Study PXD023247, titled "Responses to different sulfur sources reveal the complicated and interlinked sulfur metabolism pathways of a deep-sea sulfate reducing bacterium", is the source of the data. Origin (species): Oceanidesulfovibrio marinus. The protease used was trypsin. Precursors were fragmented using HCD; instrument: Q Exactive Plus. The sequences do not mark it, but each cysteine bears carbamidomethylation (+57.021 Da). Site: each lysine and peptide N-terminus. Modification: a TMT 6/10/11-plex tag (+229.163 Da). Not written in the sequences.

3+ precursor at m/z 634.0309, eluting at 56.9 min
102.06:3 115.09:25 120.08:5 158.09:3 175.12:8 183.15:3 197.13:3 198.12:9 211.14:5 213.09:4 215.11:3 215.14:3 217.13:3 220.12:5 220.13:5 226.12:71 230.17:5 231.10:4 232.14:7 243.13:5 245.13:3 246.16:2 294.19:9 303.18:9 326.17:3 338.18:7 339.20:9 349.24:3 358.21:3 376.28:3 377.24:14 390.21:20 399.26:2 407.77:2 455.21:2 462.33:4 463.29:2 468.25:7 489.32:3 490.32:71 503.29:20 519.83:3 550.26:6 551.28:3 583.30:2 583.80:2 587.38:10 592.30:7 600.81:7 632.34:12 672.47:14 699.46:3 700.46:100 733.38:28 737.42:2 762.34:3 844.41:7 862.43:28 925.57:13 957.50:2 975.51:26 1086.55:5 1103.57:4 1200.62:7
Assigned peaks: immonium E 102.06, immonium F 120.08, y1-NH3 158.09, y1 175.12, internal-IP-CO 183.15, internal-PQ-CO 198.12, internal-IP 211.14, internal-ET-H2O 213.09, y2-NH3 215.11, internal-LE-CO 215.14, internal-PQ 226.12, whole tag 230.17, internal-ET 231.10, y2 232.14, internal-LE 243.13, y3 303.18, internal-LPQ 339.20, a1 349.24, b1 377.24, y4 390.21, a2 462.33, internal-PQLE 468.25, b2 490.32, y5 503.29, b3 587.38, y11-NH3++ 592.30, y11++ 600.81, y6 632.34, a4 672.47, b4 700.46, y7 733.38, y8-H2O 844.41, y8 862.43, b6 925.57, y9-H2O 957.50, y9 975.51, y10-NH3 1086.55, y10 1103.57, y11 1200.62
Call: FIPLPQLETELSAGR (almost certain, 99%)
Mods: only the fixed ones | Molecular formula: C84[13C]4H143N20[15N]O25 | Calculated mass: 1899.0669 Da | Error: +2.1 ppm | Matched intensity: 84% | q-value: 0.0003 | Order taken from the database: none